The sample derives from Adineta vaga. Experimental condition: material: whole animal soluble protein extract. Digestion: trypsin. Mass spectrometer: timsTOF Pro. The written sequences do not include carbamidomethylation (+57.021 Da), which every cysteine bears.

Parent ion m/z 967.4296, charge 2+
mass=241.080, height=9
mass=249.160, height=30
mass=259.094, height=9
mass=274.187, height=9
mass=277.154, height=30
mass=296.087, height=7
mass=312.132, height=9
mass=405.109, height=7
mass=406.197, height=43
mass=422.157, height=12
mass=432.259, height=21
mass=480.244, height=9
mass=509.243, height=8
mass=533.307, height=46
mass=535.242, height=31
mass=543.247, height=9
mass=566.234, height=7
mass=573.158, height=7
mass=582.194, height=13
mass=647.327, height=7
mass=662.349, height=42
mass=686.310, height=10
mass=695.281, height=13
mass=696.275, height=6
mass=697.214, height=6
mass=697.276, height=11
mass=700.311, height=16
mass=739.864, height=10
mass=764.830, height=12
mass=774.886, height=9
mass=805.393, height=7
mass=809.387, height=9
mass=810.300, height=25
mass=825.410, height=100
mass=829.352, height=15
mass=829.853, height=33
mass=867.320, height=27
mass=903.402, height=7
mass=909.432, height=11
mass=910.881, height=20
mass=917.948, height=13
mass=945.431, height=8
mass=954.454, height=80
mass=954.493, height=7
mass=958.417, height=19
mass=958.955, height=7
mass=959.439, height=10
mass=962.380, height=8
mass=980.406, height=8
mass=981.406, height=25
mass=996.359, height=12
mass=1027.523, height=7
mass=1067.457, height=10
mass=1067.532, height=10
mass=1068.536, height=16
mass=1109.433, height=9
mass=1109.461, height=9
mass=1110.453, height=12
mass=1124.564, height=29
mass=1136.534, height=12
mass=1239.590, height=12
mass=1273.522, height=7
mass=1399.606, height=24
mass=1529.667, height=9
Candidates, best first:
1) IYEECDGLEYETSAVR [very high, 99%]
Modified residues: only the fixed ones | Formula: C82H124N20O32S | Calculated monoisotopic mass: 1932.8411 Da | Bond coverage: 13 of 15 | Observed mass: 1932.845 Da
Fragment assignments: y2 = 274.19 | y4 = 432.26 | y5 = 533.31 | y6 = 662.35 | y7 = 825.41 | y8 = 954.45 | y9 = 1067.53 | y10 = 1124.56 | y11 = 1239.59 | y12 = 1399.61 | y12++ = 700.31 | y13++ = 764.83 | y14++ = 829.35 | y15++ = 910.88 | b2 = 277.15 | b3 = 406.20 | b4 = 535.24 | b5 = 695.28 | b6 = 810.30 | b7 = 867.32 | b8 = 980.41 | b9 = 1109.43 | b8-H2O = 962.38 | a2 = 249.16 | p-H2O++ = 958.42 | internal-EE-H2O = 241.08 | internal-EE = 259.09 | internal-ECD = 405.11 | internal-YEE = 422.16